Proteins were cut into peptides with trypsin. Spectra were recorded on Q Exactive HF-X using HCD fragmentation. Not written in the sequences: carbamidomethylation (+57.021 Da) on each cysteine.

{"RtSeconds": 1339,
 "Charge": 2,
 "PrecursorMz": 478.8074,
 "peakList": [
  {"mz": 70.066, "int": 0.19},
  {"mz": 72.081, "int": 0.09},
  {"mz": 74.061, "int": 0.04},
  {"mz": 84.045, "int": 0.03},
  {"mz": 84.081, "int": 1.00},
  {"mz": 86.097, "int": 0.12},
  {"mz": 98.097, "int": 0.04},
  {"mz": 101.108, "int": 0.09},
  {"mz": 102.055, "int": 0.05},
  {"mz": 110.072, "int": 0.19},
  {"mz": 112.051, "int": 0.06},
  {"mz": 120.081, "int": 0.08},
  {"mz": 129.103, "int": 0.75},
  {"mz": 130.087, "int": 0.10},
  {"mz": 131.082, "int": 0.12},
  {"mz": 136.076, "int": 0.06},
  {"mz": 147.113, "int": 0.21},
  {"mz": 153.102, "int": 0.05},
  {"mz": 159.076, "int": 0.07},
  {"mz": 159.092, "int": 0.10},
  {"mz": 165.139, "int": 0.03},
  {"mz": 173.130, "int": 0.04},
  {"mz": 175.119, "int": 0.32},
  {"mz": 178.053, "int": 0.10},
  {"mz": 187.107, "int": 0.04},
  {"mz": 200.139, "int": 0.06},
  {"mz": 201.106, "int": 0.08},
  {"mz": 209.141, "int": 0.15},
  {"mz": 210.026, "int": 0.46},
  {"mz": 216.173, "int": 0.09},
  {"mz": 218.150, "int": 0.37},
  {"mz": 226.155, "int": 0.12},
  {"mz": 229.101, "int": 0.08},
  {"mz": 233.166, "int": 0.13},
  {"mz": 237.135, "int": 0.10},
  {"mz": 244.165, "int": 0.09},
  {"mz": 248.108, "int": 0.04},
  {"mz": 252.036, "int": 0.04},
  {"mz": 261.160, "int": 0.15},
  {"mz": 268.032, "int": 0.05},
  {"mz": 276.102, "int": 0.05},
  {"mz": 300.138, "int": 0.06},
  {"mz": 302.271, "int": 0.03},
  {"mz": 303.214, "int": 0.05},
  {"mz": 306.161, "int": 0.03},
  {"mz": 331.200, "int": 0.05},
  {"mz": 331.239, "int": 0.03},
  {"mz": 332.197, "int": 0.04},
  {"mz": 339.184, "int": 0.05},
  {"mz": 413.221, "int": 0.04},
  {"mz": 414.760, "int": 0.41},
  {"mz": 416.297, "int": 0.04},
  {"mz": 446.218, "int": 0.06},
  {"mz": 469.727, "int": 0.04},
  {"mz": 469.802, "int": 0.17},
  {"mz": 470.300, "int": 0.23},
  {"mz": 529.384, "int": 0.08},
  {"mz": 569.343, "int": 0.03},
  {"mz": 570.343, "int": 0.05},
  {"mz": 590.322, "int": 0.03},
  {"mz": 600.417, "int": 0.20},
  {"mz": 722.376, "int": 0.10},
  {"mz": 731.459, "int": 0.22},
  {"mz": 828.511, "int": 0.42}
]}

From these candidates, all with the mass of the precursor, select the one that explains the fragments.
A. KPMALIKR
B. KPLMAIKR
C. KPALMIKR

Candidate A: KPMALIKR. Tally of matched b and y ions: 9 for A, 7 for B and 7 for C.

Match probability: 0.99
Identified fragments:
y1 +R: 175.119
y2 +K: 303.214
y3 +I: 416.297
y4 +L: 529.384
y5 +A: 600.417
y6 +M: 731.459
y7 +P: 828.511
y7++: 414.760
b2 +KP: 226.155
b3-H2O: 339.184
a1: 101.108
precursor-H2O++: 469.802
precursor-NH3++: 470.300
internal PMA: 300.138
internal PMAL: 413.221
immonium P: 70.066
immonium K-NH3: 84.081
immonium L/I: 86.097